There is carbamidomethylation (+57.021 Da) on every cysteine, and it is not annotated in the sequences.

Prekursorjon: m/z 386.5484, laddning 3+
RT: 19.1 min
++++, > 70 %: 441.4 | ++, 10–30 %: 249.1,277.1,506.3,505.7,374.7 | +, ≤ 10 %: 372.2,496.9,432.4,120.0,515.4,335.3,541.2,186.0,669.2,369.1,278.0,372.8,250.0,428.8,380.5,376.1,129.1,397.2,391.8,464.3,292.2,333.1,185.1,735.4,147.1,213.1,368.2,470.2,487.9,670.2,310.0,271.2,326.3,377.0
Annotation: y5+ (541.2); y6+ (669.2); y6++ (335.3); y7++ (391.8); y8++ (441.4); y9++ (505.7); b2+ (277.1); b3+ (376.1); b9++ (506.3); y1-H2O+ (129.1); y9-H2O++ (496.9); a2+ (249.1); y6+ 13C (670.2)
Shortlist: {"FEVLKAHADK": "confident, 99%"}
Modified residues: none
Molecular formula: C53H84N14O15
Theoretical neutral mass: 1156.6241 Da
Precursor mass error: -0.6 ppm
Matched intensity: 70%
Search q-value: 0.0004
Measured neutral mass: 1156.623 Da
Cleavage: one end was not made by the enzyme
Order not fixed by the main ion series: A6-D9

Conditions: Recorded for this sample: run type: standard; material: synthetic tryptic peptide pool. Acquisition: CID on Orbitrap Fusion ETD. Fragment masses are of low resolution, good to about 0.5 m/z. Source: synthetic peptides.